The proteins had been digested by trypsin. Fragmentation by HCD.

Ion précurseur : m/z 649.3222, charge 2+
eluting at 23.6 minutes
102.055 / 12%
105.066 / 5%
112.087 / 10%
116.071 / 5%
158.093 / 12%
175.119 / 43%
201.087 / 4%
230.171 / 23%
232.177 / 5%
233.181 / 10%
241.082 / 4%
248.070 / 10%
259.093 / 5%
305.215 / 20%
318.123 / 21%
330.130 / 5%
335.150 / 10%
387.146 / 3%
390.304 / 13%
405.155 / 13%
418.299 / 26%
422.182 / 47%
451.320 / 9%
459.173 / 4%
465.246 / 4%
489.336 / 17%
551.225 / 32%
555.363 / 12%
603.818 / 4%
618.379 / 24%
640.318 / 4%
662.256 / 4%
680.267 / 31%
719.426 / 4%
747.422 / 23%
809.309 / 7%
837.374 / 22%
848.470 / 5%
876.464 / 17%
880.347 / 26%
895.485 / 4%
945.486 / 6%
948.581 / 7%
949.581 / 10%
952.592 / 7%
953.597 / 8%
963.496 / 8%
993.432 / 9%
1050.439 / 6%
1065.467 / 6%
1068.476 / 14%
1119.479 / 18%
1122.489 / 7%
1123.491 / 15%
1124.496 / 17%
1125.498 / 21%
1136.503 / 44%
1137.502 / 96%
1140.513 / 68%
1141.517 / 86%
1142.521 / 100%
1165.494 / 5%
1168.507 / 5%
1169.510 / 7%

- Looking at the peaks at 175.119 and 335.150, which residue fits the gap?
  The peaks are 160.031 apart, matching cysteine (C) with carbamidomethylation with residue mass 160.031.

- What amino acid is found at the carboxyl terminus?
  Arginine (R)

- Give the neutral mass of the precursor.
  1296.630 Da, where the mass equals 2 times (m/z − 1.00728).

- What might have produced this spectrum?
  1) [TMTpro]-LAEEESC[Carbamidomethyl]R	0.99

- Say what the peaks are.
  102.055 = imm(E) | 112.087 = imm(R-NH3) | 158.093 = y1-NH3 | 175.119 = y1 | 305.215 = tag ion | 318.123 = y2-NH3 | 330.130 = int. AEE | 335.150 = y2 | 390.304 = a1 | 405.155 = y6 2+ | 418.299 = b1 | 422.182 = y3 | 459.173 = int. AEEE | 489.336 = b2 | 551.225 = y4 | 618.379 = b3 | 640.318 = precursor-H2O 2+ | 662.256 = y5-H2O | 680.267 = y5 | 719.426 = a4 | 747.422 = b4 | 809.309 = y6 | 848.470 = a5 | 876.464 = b5 | 880.347 = y7 | 945.486 = b6-H2O | 963.496 = b6

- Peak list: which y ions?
  y1, y2, y3, y4, y5, y6 and y7.

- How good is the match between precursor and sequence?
  The expected m/z is 649.3225, making the error -0.5 ppm.

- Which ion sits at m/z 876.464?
  Peak m/z 876.464 -> b5: the first 5 residues (LAEEE), charge 1+.